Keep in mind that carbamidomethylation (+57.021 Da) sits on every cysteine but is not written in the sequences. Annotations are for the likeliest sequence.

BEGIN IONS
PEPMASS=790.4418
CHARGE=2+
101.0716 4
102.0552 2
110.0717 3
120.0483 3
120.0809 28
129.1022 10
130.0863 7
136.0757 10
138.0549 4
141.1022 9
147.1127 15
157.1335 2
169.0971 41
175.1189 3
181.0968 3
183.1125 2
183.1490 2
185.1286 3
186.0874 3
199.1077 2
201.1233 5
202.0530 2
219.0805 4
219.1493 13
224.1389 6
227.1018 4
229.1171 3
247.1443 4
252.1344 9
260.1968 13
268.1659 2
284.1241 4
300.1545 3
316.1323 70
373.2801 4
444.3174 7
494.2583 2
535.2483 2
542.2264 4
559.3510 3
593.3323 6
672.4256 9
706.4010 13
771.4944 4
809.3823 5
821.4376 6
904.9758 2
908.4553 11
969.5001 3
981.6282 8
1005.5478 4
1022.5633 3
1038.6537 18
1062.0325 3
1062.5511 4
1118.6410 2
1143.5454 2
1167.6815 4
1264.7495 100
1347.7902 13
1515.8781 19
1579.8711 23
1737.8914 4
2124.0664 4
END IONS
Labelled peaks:
147.1127	y1 +K
260.1968	y2 +L
373.2801	y3 +L
444.3174	y4 +A
672.4256	y6 +LD
771.4944	y7 +V
981.6282	y9 +PL
1038.6537	y10 +G
1264.7495	y12 +PE
706.4010	y13²⁺ +M[Oxidation]
169.0971	b2 +PA
316.1323	b3 +M[Oxidation]
542.2264	b5 +PE
809.3823	b8 +GPL
908.4553	b9 +V
129.1022	y1-H2O
130.0863	y1-NH3
1347.7902	y13-CH4SO
252.1344	b3-CH4SO
535.2483	b6-CH4SO
141.1022	a2
1579.8711	parent
157.1335	internal-AL-CO
185.1286	internal-AL
199.1077	internal-PE-CO
201.1233	internal-LD-CO
219.0805	internal-AM[Oxidation]
227.1018	internal-PE
229.1171	internal-LD
268.1659	internal-GPL
284.1241	internal-PEG
300.1545	internal-LDA
494.2583	internal-PEGPL
593.3323	internal-PEGPLV
102.0552	imm(E)
Likeliest peptide: PAM[Oxidation]PEGPLVLDALLK - 0.99
Modifications: oxidation on M3
Share of listed intensity explained: 74%
Cleavages seen: 10 of 14
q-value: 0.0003
Protein's organism: Danio rerio
Observed mass: 1578.869 Da
Order not shown by the fragments: P1-A2, P4-E5, P7-L8, L10-D11

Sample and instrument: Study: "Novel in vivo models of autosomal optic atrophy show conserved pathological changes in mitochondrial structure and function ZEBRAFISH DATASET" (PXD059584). Sample from Danio rerio. Sample details: material: larval heads. The peptides result from digestion with trypsin. MS used: Q Exactive. These are deconvoluted peaks, so an ion of higher charge, the precursor included, can appear at its 1+ m/z.